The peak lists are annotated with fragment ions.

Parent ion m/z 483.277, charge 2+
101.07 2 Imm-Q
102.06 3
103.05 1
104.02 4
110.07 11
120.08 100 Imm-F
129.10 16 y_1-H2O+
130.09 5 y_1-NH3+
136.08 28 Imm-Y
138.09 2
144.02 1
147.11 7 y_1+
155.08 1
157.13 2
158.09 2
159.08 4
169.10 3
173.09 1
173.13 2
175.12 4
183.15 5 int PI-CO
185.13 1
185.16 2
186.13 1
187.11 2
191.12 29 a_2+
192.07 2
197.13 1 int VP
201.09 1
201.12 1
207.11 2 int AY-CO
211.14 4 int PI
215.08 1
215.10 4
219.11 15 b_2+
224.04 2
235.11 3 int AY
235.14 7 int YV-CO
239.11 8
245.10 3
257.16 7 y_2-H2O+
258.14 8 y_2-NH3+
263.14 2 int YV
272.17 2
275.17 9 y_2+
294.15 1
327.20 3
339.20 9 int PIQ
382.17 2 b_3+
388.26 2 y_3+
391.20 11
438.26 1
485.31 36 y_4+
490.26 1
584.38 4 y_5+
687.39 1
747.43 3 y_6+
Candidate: FAYVPIQK
Confidence: 99%
Not ruled out: -
Modified residues: none | Chemical formula: C48H72N10O11 | Theoretical neutral mass: 964.5382 Da | Matched intensity: 77% | Backbone bonds with an ion: 6 of 7 | Residues whose order the peaks leave open: F1-A2

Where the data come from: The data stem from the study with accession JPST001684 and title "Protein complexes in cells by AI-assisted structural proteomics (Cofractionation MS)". The analysed material came from Bacillus subtilis subsp. subtilis str. 168. Experimental condition: strain: 168. The digestion used trypsin. Measurements were performed with Q Exactive as the instrument.